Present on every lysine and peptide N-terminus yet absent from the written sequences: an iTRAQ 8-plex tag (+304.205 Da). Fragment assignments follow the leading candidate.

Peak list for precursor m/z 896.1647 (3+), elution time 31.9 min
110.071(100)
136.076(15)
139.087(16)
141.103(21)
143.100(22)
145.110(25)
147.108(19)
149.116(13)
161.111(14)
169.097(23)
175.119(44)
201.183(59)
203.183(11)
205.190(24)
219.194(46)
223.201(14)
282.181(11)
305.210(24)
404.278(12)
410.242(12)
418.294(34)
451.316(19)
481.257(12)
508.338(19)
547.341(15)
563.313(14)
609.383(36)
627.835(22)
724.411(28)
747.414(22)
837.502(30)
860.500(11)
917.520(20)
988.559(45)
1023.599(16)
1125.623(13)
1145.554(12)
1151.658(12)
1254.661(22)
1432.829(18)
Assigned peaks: 451.316 [y1] | 508.338 [y2] | 609.383 [y3] | 724.411 [y4] | 837.502 [y5] | 1023.599 [y7] | 1151.658 [y8] | 1432.829 [y11] | 418.294 [b1] | 547.341 [b2] | 747.414 [b4] | 860.500 [b5] | 917.520 [b6] | 988.559 [b7] | 1125.623 [b8] | 563.313 [b8²⁺] | 1254.661 [b9] | 627.835 [b9²⁺] | 410.242 [y5-H2O²⁺] | 141.103 [int. PA-CO] | 169.097 [int. PA] | 282.181 [int. PAI] | 110.071 [H immonium] | 305.210 [intact tag]
Possible sequences:
1. LEAELGAHEPAIQSVLDTGK, probability 0.99
Mods: only the fixed ones
Cleavages seen: 15 of 19
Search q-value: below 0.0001
Protein: Spectrin alpha chain, non-erythrocytic 1 (A0A3Q1EVZ1)
Position in protein: 1691-1710
Protein's organism: Acanthochromis polyacanthus
Measured neutral mass: 2685.472 Da
Stretches of unproven order: A3-E4, P10-I12, S14-V15

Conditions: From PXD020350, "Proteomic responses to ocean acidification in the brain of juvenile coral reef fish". Organism: Acanthochromis polyacanthus. enzyme=trypsin. MS instrument: Q Exactive HF.